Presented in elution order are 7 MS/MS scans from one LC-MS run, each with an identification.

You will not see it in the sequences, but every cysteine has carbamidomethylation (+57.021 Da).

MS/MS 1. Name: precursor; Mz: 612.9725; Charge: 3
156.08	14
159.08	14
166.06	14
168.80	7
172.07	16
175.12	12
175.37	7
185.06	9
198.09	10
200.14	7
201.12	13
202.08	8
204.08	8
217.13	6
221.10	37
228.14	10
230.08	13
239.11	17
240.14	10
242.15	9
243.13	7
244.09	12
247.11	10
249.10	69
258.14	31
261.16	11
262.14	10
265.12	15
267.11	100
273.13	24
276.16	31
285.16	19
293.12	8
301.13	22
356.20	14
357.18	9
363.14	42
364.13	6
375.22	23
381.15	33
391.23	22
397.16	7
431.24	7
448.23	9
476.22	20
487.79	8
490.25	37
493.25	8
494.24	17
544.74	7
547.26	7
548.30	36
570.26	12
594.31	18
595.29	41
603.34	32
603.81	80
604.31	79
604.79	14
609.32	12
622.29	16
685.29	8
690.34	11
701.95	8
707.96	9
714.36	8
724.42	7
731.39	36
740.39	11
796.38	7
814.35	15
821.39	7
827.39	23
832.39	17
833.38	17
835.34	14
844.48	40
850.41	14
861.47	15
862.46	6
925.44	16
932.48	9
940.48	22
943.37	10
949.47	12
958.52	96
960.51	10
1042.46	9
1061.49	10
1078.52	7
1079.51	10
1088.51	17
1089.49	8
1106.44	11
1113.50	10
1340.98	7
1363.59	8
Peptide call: NDQYVNEIHNNHLVK (prob. 90%)
Mods: none
Molecular formula: C79H121N25O26
Share of listed intensity explained: 8%
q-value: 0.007
Residues the ladder does not order: N1-D2, Y4-V5, N6-E7, N10-L13, V14-K15
Peaks accounted for:
a2	202.08
b2	230.08
y7²⁺	431.24
y8²⁺	487.79
y10²⁺	609.32
y6	724.42
y12-H2O²⁺	731.39
y12²⁺	740.39
b13²⁺	796.38
y7	861.47
b9	1113.50

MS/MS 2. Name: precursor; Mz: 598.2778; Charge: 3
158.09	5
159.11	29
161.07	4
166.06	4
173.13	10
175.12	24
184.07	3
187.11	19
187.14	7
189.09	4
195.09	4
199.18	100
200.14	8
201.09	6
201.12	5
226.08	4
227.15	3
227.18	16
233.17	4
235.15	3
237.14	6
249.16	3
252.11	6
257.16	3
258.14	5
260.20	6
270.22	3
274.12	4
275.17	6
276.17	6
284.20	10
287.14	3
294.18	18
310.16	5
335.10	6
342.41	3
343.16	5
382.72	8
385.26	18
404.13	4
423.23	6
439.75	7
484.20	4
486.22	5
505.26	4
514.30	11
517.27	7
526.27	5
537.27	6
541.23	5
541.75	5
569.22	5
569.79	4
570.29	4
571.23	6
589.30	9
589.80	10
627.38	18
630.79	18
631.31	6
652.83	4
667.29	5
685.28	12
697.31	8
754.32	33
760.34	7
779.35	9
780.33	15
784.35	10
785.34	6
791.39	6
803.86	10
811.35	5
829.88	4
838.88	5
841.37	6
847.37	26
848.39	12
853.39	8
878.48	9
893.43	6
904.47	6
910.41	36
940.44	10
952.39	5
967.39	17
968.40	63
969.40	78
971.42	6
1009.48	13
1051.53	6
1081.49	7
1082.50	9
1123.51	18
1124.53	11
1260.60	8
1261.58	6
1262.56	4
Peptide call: VSSCVHNVGVGCNEFK (prob. 99%)
Mods: only the fixed ones
Molecular formula: C74H117N23O25S2
Share of listed intensity explained: 29%
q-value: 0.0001
Residues the ladder does not order: C4-V5, F15-K16
Peaks accounted for:
a2	159.11
b2	187.11
y2-H2O	276.17
y2	294.18
internal SSC	335.10
internal CNE	404.13
y3	423.23
y4	537.27
y11²⁺	630.79
y5	697.31
y6	754.32
y13²⁺	760.34
b7	784.35
y14²⁺	803.86
y15²⁺	847.37
y7	853.39
y8	910.41
b9	940.44
y9	1009.48
y10	1123.51
y11	1260.60

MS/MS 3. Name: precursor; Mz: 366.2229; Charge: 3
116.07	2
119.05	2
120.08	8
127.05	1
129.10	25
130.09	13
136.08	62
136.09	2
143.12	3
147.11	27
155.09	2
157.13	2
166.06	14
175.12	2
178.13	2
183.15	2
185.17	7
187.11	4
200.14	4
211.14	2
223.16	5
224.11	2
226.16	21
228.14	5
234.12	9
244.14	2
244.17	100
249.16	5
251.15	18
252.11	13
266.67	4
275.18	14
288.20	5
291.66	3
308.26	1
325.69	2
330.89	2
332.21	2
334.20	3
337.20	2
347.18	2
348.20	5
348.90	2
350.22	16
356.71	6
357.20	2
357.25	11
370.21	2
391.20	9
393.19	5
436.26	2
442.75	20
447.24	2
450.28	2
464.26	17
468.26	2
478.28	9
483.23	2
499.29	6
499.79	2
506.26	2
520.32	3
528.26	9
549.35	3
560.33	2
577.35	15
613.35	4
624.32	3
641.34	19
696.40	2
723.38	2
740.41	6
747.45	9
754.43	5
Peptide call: VIHNLYIPK (prob. 99%)
Mods: none
Molecular formula: C53H85N13O12
Share of listed intensity explained: 73%
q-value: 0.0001
Residues the ladder does not order: none
Peaks accounted for:
y1-H2O	129.10
y1-NH3	130.09
Y immonium	136.08
y1	147.11
internal IP-CO	183.15
a2	185.17
internal NL-CO	200.14
internal IP	211.14
internal IH-CO	223.16
internal HN-CO	224.11
y2-H2O	226.16
internal NL	228.14
y2	244.17
internal IH	251.15
internal HN	252.11
b3-H2O	332.21
b3	350.22
y3	357.25
internal NLY	391.20
a4	436.26
y7²⁺	442.75
b4-NH3	447.24
b4	464.26
internal IHNL	478.28
y8²⁺	499.29
y4	520.32
internal HNLY	528.26
a5	549.35
b5	577.35
b6-NH3	723.38
b6	740.41
y6	747.45

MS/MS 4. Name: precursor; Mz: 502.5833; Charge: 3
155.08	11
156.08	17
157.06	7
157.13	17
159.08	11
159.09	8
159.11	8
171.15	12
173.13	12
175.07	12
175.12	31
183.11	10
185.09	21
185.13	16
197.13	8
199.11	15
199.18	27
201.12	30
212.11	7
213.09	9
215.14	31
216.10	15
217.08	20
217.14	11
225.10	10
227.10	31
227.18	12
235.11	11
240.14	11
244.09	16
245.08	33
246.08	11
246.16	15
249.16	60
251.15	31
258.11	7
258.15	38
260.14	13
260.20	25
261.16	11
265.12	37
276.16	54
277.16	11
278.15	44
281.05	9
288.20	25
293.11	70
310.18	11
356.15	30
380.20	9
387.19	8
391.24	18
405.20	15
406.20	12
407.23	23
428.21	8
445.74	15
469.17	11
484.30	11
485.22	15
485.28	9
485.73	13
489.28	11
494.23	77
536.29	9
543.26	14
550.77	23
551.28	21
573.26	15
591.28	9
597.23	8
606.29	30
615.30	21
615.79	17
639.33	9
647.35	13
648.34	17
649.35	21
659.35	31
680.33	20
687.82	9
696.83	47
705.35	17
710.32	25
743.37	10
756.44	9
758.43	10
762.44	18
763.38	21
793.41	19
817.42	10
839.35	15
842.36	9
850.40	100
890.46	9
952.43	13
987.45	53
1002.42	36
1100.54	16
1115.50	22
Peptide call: IYELHSDEQLMK (prob. 99%)
Mods: none
Molecular formula: C66H104N16O22S
Share of listed intensity explained: 31%
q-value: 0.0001
Residues the ladder does not order: L4-H5, M11-K12
Peaks accounted for:
a2	249.16
b2	277.16
y2	278.15
internal ELH	380.20
y3	391.24
b3	406.20
internal HSDE	469.17
b8-H2O²⁺	485.22
b8²⁺	494.23
y9²⁺	550.77
b10-NH3²⁺	606.29
y10²⁺	615.30
y5	648.34
y11-H2O²⁺	687.82
y11²⁺	696.83
b6	743.37
y6	763.38
y7	850.40
b8	987.45
y9	1100.54
b9	1115.50

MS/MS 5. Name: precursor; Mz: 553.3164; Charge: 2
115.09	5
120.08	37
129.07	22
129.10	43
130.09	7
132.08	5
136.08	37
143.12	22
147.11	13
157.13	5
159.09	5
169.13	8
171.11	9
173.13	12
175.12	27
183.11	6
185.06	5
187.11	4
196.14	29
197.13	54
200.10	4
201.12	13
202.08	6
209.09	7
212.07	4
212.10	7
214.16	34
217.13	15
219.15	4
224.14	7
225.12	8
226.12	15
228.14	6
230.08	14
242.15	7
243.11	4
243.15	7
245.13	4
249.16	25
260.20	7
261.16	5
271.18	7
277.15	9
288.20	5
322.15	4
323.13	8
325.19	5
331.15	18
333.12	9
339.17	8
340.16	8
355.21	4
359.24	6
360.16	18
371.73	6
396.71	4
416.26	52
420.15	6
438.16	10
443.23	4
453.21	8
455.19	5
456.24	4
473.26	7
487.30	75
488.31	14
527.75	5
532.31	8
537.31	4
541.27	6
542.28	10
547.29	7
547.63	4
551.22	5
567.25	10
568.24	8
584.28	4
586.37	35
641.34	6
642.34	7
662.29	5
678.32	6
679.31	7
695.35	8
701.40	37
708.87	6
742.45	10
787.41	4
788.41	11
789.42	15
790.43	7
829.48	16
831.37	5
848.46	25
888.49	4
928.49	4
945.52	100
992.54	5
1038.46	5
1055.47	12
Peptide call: IYSPIGTINK (prob. 90%)
Mods: none
Molecular formula: C51H84N12O15
Share of listed intensity explained: 15%
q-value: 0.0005
Residues the ladder does not order: P4-I5, G6-I8
Peaks accounted for:
y1-H2O	129.10
y1-NH3	130.09
Y immonium	136.08
y1	147.11
y2-H2O	243.15
a2	249.16
y2	261.16
b2	277.15
y7²⁺	371.73
b4-H2O	443.23
y5	532.31
y7	742.45
y8	829.48
y9	992.54

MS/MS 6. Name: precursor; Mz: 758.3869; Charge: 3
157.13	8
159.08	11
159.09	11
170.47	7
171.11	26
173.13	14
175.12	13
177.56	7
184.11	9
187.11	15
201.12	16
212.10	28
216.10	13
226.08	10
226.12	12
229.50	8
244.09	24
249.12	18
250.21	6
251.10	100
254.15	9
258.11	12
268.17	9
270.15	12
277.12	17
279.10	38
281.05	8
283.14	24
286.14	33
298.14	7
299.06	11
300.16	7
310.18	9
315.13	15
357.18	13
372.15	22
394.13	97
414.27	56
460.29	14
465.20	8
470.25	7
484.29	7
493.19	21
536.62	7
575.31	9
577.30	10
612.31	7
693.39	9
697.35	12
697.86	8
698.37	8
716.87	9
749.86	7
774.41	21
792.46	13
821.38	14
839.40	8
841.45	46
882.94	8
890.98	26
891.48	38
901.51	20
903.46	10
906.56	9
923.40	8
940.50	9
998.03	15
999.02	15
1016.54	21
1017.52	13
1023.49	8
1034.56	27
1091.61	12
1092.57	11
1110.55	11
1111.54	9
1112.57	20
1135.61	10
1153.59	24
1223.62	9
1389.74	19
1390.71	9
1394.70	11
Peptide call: DYDVVSSIIQHLDNVDANKK (prob. 99%)
Mods: none
Molecular formula: C98H157N27O35
Share of listed intensity explained: 37%
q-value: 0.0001
Residues the ladder does not order: D1-Y2, S6-Q10, D13-V15, A17-K20
Peaks accounted for:
a2	251.10
b2	279.10
internal VDA	286.14
b3	394.13
y4	460.29
a4	465.20
b4	493.19
y5	575.31
y10²⁺	577.30
y15²⁺	841.45
y16²⁺	890.98
y16²⁺ iso1	891.48
y8	903.46
y18²⁺	998.03
y9	1016.54
y10	1153.59

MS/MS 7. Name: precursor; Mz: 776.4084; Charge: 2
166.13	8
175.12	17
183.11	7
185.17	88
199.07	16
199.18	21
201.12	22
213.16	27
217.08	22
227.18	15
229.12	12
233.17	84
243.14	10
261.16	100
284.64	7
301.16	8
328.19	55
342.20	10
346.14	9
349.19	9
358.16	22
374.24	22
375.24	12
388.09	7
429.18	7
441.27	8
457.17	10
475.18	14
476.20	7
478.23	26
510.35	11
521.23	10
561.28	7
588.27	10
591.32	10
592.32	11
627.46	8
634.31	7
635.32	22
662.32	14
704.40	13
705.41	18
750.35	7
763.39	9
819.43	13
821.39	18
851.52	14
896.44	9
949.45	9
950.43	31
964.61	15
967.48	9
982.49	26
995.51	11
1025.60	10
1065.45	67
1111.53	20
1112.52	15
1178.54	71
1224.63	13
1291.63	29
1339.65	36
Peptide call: LVDLEYDLIEAMK (prob. 99%)
Mods: none
Molecular formula: C70H114N14O23S
Share of listed intensity explained: 30%
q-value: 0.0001
Residues the ladder does not order: L1-V2, A11-K13
Peaks accounted for:
a2	185.17
b2	213.16
b3	328.19
internal DLI	342.20
y3	349.19
internal DLE	358.16
b4	441.27
y4	478.23
y5	591.32
y6	704.40
y7	819.43
y8	982.49
y9	1111.53
y10	1224.63
y11	1339.65
Likely co-fragmented peptide: LFILDEADEMLSR, charge 2, m/z 776.39; its peaks: y1 175.12, b2 261.16, b3 374.24, y5 635.32, y6 750.35, y7 821.39, y8 950.43, y9 1065.45, y10 1178.54, y11 1291.63

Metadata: The sample: organism: Plasmodium falciparum; strain: NF54; extract: streptavidin pull-down of biotinylated proteins; method: nanoLC-MS/MS Orbitrap Exploris 480 DDA positive mode. Enzyme: trypsin. Dissociation method: HCD.